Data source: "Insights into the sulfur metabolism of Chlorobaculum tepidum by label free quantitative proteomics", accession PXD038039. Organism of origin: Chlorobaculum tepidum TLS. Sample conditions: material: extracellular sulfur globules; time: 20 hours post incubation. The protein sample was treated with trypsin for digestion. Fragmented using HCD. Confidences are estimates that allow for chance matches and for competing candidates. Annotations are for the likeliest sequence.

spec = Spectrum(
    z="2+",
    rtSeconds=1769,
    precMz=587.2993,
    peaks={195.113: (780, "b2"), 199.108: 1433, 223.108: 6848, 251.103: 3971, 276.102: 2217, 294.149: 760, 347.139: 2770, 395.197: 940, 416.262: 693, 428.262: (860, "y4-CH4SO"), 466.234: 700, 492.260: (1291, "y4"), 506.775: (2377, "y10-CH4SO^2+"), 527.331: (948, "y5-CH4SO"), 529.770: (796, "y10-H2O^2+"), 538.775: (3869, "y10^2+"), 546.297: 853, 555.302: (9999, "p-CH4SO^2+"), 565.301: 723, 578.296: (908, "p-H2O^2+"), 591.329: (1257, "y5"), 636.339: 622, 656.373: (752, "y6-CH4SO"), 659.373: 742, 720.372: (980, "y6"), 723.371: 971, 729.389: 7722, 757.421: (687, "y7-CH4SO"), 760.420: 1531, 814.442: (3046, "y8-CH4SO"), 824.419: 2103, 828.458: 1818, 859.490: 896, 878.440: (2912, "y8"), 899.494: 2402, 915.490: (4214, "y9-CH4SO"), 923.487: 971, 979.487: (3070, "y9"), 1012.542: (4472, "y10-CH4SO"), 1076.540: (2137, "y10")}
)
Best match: PPTGTEVGM[+15.9949]IR (99%)
Monoisotopic mass: 1172.5860 Da
Bonds covered: 6 of 10
Residues whose order the peaks leave open: G4-T5, G8-R11
Probably mixed in: M[+15.9949]QAVPTDQLR (2+, m/z 587.80): b2 276.102, b3 347.139, y3 416.262, y6 729.389, y7 828.458, y8 899.494